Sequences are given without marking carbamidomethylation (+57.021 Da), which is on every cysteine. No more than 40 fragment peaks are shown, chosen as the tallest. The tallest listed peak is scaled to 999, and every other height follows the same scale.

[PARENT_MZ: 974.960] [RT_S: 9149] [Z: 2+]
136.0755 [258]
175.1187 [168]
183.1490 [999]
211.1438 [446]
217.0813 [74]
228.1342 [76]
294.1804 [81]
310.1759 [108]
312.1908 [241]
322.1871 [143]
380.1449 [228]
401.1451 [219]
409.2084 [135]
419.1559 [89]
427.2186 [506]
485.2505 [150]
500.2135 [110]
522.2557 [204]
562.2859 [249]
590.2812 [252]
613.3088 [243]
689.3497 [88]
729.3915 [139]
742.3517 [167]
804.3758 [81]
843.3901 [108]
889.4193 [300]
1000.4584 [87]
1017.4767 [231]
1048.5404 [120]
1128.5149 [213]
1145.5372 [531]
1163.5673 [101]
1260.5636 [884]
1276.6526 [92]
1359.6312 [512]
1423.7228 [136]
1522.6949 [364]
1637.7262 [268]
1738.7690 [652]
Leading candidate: PITDYVDQQFEQYFR
Certainty: 0.99
Mods: none
Elemental formula: C90H125N21O28
Calculated mass: 1947.9003 Da
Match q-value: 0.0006
Precursor neutral mass: 1947.905 Da
Marked peaks: 175.1187: y1; 322.1871: y2; 485.2505: y3; 613.3088: y4; 742.3517: y5; 889.4193: y6; 1017.4767: y7; 1145.5372: y8; 1260.5636: y9; 1359.6312: y10; 1522.6949: y11; 1637.7262: y12; 1738.7690: y13; 211.1438: b2; 312.1908: b3; 427.2186: b4; 590.2812: b5; 689.3497: b6; 804.3758: b7; 1000.4584: y7-NH3; 1128.5149: y8-NH3; 294.1804: b3-H2O; 409.2084: b4-H2O; 183.1490: a2; 562.2859: a5; 217.0813: internal TD; 380.1449: internal TDY; 136.0755: imm(Y)

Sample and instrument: This sample is of Mus musculus origin. Conditions of this sample: genotype: wild type. Protease: trypsin. MS/MS on Q Exactive Plus, fragmentation by HCD.